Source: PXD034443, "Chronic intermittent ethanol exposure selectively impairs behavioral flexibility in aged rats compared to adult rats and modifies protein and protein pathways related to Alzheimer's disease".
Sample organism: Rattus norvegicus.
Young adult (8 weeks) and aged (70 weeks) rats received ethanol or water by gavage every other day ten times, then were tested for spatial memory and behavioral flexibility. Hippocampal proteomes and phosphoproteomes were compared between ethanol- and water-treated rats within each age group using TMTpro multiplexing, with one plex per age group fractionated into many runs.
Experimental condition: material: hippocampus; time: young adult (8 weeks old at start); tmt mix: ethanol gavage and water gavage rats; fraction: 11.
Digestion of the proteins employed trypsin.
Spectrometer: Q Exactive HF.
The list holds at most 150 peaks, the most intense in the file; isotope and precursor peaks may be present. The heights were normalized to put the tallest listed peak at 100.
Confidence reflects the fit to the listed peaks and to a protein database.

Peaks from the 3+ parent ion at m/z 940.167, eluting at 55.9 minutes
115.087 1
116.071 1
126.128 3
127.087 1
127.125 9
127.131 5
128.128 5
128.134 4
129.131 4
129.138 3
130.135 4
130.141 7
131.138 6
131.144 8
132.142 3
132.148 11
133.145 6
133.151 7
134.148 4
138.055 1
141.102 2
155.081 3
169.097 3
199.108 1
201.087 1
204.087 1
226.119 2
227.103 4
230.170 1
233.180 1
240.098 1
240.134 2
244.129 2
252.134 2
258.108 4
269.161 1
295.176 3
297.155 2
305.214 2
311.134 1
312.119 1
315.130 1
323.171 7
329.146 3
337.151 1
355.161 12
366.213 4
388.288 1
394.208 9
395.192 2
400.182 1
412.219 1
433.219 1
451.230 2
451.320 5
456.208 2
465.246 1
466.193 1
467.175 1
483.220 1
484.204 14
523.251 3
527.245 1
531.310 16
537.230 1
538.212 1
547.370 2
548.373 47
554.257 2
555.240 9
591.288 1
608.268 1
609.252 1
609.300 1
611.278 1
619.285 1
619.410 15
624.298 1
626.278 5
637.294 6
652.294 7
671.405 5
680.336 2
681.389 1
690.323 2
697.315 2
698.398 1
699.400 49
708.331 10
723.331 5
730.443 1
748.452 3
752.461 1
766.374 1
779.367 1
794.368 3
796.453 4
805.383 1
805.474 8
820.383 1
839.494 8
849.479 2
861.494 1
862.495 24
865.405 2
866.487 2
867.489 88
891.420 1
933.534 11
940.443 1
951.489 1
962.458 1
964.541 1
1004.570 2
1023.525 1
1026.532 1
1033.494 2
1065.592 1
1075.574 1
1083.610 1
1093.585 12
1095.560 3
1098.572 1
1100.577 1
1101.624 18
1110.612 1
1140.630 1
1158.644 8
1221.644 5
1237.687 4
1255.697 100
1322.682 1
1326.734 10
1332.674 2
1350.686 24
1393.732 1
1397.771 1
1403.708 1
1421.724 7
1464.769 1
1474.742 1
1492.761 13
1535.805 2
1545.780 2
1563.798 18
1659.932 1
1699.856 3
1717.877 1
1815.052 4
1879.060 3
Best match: [TMTpro]-PEPAPAPEQEAAAPGPAAGGEAPK[TMTpro] 0.99
Modified residues: a TMTpro tag on the N-terminus and a TMTpro tag on K24
Chemical formula: C112[13C]14H198N28[15N]4O40
Matched intensity: 88%
Backbone bonds with an ion: 21 of 23
Protein match: Brain acid soluble protein 1 (Basp1, Q05175)
Observed mass: 2817.479 Da
Specificity: one end was not made by the enzyme
Residues the ladder does not order: P1-E2, P3-A4
What each peak is:
126.13	reporter
127.09	internal-PG-CO
127.13	reporter
127.13	reporter
128.13	reporter
128.13	reporter
129.13	reporter
129.14	reporter
130.14	reporter
130.14	reporter
131.14	reporter
131.14	reporter
132.14	reporter
132.15	reporter
133.15	reporter
133.15	reporter
134.15	reporter
141.10	internal-PA-CO
155.08	internal-PG
169.10	internal-PA
199.11	internal-EP-CO
201.09	internal-EA
226.12	internal-APG
227.10	internal-EP
240.10	internal-EQ-H2O
240.13	internal-APA
252.13	internal-PGP
258.11	internal-EQ
297.16	internal-AAPG
305.21	intact tag
311.13	internal-QEA-H2O
315.13	internal-AGGE
323.17	internal-APGP
329.15	internal-QEA
337.15	internal-PEQ-H2O
355.16	internal-PEQ
366.21	y4-NH3++
394.21	internal-PGPAA
395.19	internal-EPAP
400.18	internal-QEAA
451.23	internal-PGPAAG
451.32	y1
483.22	internal-PAAGGE
484.20	internal-PEQE
523.25	internal-PAPEQ
531.31	b2
548.37	y2
555.24	internal-PEQEA
619.41	y3
626.28	internal-PEQEAA
652.29	internal-PAPEQE
671.41	a4
681.39	b4-H2O
699.40	b4
730.44	y4-H2O
748.45	y4
796.45	b5
805.47	y5
839.49	a6
849.48	b6-H2O
862.50	y6
867.49	b6
933.53	y7
964.54	b7
1004.57	y8
1065.59	a8
1075.57	b8-H2O
1083.61	y9-H2O
1093.59	b8
1101.62	y9
1140.63	y10-H2O
1158.64	y10
1221.64	b9
1237.69	y11-H2O
1255.70	y11
1326.73	y12
1332.67	b10-H2O
1350.69	b10
1393.73	a11
1397.77	y13
1403.71	b11-H2O
1421.72	b11
1464.77	a12
1474.74	b12-H2O
1492.76	b12
1535.81	a13
1545.78	b13-H2O
1563.80	b13
1699.86	b15-H2O
1717.88	b15